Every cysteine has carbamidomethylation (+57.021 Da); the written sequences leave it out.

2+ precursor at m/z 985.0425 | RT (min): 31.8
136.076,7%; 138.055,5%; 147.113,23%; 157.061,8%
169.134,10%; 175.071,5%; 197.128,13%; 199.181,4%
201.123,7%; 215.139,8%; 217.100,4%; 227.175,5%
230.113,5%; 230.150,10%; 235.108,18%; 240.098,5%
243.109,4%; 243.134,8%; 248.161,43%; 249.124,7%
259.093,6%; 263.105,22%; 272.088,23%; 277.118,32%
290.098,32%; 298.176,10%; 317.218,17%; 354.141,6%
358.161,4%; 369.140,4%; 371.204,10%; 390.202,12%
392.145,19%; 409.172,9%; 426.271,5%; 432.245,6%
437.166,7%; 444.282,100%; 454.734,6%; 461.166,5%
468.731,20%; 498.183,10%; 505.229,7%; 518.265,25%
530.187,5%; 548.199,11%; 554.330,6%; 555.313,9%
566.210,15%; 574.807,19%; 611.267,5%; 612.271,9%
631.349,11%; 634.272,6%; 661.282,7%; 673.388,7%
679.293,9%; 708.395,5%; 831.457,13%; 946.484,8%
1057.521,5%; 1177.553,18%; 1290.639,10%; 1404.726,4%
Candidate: RVDLEEGHVIIYLDGLK [50%]; RVDLEEGHVIIYIDGLK [50%]
Marked peaks (best match): 518.27 = b9++, 147.11 = y1, 468.73 = b8++, 574.81 = b10++, 317.22 = y3, 631.35 = b11++, 371.20 = b3, 136.08 = immonium Y, 432.25 = y4, 708.40 = y6

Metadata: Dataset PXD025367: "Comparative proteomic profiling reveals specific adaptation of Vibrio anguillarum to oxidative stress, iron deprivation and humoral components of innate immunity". Protease for the digest: trypsin. Instrument = Q Exactive; fragmentation = HCD.